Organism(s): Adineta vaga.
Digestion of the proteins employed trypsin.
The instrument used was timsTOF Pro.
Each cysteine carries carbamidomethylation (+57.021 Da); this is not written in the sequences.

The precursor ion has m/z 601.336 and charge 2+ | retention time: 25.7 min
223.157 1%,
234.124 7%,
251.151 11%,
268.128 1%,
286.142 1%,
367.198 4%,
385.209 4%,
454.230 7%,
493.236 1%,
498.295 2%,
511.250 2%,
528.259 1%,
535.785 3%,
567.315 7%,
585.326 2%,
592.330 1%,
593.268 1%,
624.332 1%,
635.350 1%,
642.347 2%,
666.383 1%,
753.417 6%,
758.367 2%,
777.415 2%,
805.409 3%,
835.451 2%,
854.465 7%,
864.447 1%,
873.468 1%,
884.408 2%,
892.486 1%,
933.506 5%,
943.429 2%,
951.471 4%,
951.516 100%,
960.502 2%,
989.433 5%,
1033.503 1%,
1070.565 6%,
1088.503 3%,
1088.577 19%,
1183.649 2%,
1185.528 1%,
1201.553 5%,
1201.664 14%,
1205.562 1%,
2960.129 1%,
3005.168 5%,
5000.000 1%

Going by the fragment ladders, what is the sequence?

The precursor is at m/z 601.336, its charge is 2+, and its neutral mass is 1200.657 Da.

Reading the y ions from the C-terminus, with water plus a proton (19.018) as the start:
y? 367.198: +348.180 = a gap, left open
y? 454.230: +87.032 = S
y? 567.315: +113.085 = L/I
y? 666.383: +99.068 = V
y? 753.417: +87.034 = S
y? 854.465: +101.048 = T
y? 951.516: +97.051 = P
y? 1088.577: +137.061 = H
What remains between the final y ion and the whole peptide (MH+)? 113.09 = L/I

The b series is read from the N-terminus and starts from a proton (1.007):
b2 251.151: +250.144 = possibly H + L/I (order not shown)
b? 635.350: +384.199 = a gap, left open
b? 892.486: +257.136 = possibly A + W, or E + K, or R + T (order not shown)
Last b ion to whole peptide (MH+, less water): 291.17 = possibly K + Y (order not shown)

Joining the ladders at b 892.486 and y 367.198: 57.01 = G

What the steps support is LHPTSVLSG{291.17}; they leave the rest open. L = Leu or Ile.

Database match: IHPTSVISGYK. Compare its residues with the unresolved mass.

- YK: calculated 291.158, observed 291.17
Its calculated mass is 1200.650 Da, and the precursor gives 1200.657.

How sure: 99%
Annotation:
* 223.16 = a2
* 251.15 = b2
* 268.13 = internal PTS-18
* 286.14 = internal PTS
* 367.20 = y3
* 385.21 = internal PTSV
* 454.23 = y4
* 498.30 = internal PTSVI
* 535.79 = y10-18(2+)
* 567.32 = y5
* 585.33 = internal PTSVIS
* 592.33 = precursor-18(2+)
* 635.35 = b6
* 666.38 = y6
* 753.42 = y7
* 854.47 = y8
* 892.49 = b9
* 933.51 = y9-18
* 951.52 = y9
* 1070.57 = y10-18
* 1088.58 = y10
* 1201.66 = precursor